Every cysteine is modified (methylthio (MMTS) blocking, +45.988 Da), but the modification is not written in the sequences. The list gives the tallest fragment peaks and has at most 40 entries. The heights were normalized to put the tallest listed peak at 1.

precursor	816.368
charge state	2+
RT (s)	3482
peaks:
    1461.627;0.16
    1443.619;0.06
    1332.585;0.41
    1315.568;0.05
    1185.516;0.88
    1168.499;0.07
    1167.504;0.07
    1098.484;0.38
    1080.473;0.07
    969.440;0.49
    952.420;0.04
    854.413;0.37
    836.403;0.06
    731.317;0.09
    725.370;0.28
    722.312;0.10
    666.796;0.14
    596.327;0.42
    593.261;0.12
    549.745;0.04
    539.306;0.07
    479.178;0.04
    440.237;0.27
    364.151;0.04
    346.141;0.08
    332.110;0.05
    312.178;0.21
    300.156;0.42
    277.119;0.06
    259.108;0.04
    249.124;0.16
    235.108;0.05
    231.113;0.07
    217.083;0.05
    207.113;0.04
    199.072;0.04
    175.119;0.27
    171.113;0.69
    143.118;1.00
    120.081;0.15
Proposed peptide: GIEFSEDEEGVQHR 99%
Mods: none; Matched intensity: 99%; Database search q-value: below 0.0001; Neutral mass: 1630.721 Da; Cleavage: one end was not made by the enzyme
Annotation: immonium F 120.081; a2 143.118; b2 171.113; y1 175.119; internal SE-H2O 199.072; internal FS-CO 207.113; internal SE 217.083; internal FS 235.108; internal EF-CO 249.124; internal EF-H2O 259.108; internal EF 277.119; b3 300.156; y2 312.178; internal SED 332.110; internal EFS-H2O 346.141; internal EFS 364.151; y3 440.237; internal FSED 479.178; y4 539.306; y9^2 549.745; y10^2 593.261; y5 596.327; y11^2 666.796; y12-H2O^2 722.312; y6 725.370; y12^2 731.317; y7-H2O 836.403; y7 854.413; y8-NH3 952.420; y8 969.440; y9-H2O 1080.473; y9 1098.484; y10-H2O 1167.504; y10-NH3 1168.499; y10 1185.516; y11-NH3 1315.568; y11 1332.585; y12-H2O 1443.619; y12 1461.627

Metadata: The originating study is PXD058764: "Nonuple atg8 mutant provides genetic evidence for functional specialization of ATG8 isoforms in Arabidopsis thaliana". Sample origin: Arabidopsis thaliana. Recorded for this sample: strain: Col-0; material: seedlings, 7-day-old; extract: streptavidin pull-down of biotinylated proteins, on-bead trypsin digest. The proteins had been digested by trypsin. The measurements used Orbitrap Exploris 480 as the mass spectrometer and HCD for fragmentation.